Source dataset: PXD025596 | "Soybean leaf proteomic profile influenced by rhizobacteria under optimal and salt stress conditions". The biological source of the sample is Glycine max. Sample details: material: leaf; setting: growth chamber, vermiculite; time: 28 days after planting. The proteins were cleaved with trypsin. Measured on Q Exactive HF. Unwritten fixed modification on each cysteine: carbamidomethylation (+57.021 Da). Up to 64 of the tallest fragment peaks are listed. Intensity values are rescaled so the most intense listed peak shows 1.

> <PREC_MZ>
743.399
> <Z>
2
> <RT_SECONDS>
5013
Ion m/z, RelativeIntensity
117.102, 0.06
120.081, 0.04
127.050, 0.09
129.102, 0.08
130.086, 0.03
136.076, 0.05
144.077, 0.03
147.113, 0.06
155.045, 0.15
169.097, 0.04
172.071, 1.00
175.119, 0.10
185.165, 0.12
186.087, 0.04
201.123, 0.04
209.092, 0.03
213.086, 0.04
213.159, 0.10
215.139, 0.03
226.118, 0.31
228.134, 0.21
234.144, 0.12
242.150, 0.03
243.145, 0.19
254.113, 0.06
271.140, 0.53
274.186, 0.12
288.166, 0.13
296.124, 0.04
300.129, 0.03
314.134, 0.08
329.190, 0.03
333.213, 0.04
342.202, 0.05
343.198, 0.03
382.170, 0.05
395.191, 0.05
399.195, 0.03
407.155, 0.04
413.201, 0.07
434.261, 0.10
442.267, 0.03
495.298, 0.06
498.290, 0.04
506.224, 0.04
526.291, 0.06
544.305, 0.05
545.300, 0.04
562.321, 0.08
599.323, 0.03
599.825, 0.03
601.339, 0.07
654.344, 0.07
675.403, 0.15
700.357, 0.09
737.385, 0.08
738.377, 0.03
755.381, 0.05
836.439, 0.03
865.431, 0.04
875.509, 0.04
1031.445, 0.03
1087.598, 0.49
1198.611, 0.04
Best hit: GNVQPDTVLQTVSK
Est. probability: 0.99
Backbone bonds with an ion: 9 of 13; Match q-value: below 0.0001
Peaks accounted for:
* 129.10 = y1-H2O
* 130.09 = y1-NH3
* 144.08 = a2
* 147.11 = y1
* 155.05 = b2-NH3
* 172.07 = b2
* 185.17 = VL-CO internal
* 201.12 = TV internal
* 213.09 = PD internal
* 213.16 = VL internal
* 226.12 = QP internal
* 228.13 = VQ internal
* 234.14 = y2
* 242.15 = LQ internal
* 243.15 = a3
* 254.11 = b3-NH3
* 271.14 = b3
* 296.12 = PDT-H2O internal
* 314.13 = PDT internal
* 333.21 = y3
* 343.20 = LQT internal
* 382.17 = b4-NH3
* 399.20 = b4
* 413.20 = PDTV internal
* 434.26 = y4
* 442.27 = TVLQ internal
* 544.31 = y10(2+)
* 562.32 = y5
* 599.32 = y11-H2O(2+)
* 599.83 = y11-H2O(2+) 13C
* 654.34 = PDTVLQ internal
* 675.40 = y6
* 1087.60 = y10